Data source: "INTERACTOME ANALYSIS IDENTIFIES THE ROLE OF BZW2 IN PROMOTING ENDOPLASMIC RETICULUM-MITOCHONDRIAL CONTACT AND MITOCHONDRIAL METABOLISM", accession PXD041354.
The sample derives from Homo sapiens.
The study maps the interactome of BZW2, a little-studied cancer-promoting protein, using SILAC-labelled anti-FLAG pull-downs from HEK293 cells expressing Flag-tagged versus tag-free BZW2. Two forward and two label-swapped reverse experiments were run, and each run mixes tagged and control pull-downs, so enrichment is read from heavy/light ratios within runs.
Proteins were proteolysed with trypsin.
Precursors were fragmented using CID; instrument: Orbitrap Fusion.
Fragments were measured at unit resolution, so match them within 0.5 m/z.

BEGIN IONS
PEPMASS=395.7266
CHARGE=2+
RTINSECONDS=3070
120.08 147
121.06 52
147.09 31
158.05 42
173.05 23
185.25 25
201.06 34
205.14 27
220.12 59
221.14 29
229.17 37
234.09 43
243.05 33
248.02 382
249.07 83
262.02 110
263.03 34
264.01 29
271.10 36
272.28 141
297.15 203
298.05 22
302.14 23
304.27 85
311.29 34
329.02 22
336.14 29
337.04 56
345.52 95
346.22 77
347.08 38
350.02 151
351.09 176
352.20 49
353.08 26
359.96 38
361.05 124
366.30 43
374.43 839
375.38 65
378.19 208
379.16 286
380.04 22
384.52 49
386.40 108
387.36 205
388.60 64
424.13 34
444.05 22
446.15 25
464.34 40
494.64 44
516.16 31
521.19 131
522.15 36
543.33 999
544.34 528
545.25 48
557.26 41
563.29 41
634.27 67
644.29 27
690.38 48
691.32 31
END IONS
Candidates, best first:
1) (+43.01)-GFPVLSK 0.85
Mods: carbamylation on the N-terminus | Chemical formula: C37H59N9O10 | Theoretical neutral mass: 789.4385 Da | Backbone bonds with an ion: 4 of 6 | Protein: Protein arginine N-methyltransferase 5 (PRMT5, O14744) | Position in protein: 242-248 | Organism: Homo sapiens | Neutral mass: 789.439 Da
What each peak is:
543.33 y5
248.02 b2
120.08 F immonium
272.28 y5^2
220.12 a2
690.38 y6
234.09 y2
557.26 b5
147.09 y1
644.29 b6